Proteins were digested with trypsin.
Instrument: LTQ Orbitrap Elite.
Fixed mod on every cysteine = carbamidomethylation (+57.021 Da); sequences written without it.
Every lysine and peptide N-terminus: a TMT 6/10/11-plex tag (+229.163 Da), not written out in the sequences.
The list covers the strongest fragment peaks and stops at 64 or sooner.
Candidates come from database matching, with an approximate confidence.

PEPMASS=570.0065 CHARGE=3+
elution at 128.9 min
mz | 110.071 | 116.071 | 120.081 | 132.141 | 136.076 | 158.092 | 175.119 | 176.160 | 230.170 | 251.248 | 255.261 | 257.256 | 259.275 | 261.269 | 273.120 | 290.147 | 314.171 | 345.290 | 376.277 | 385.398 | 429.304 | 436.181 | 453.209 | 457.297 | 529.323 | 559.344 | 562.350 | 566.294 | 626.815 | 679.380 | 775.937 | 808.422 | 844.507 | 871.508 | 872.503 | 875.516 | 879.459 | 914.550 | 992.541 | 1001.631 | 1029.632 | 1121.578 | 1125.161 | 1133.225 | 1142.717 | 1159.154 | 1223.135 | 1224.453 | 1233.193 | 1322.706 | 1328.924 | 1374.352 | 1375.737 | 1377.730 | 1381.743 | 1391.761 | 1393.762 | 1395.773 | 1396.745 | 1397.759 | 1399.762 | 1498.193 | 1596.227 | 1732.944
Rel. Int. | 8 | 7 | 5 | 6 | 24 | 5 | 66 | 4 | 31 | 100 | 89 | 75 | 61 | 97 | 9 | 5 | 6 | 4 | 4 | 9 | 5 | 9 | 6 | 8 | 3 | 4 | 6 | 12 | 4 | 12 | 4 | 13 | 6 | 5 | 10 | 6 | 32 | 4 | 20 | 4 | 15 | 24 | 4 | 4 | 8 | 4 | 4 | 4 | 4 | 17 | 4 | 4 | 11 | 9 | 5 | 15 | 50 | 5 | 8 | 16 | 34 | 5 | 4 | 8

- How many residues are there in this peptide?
  10 amino acid residues.

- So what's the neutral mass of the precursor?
  1706.998 Da [(m/z − 1.00728) × 3].

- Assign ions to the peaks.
  175.119 y_1, 290.147 y_2, 453.209 y_3, 566.294 y_4, 679.380 y_5, 808.422 y_6, 879.459 y_7, 992.541 y_8, 1121.578 y_9, 1029.632 b_5, 1142.717 b_6, 158.092 y_1-NH3, 273.120 y_2-NH3, 436.181 y_3-NH3, 314.171 internal EIA, 136.076 Y immonium, 230.170 intact tag

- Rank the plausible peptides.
  1) KEIAEILYDR (prob. 0.99)

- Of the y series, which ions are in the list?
  y1, y2, y3, y4, y5, y6, y7, y8 and y9.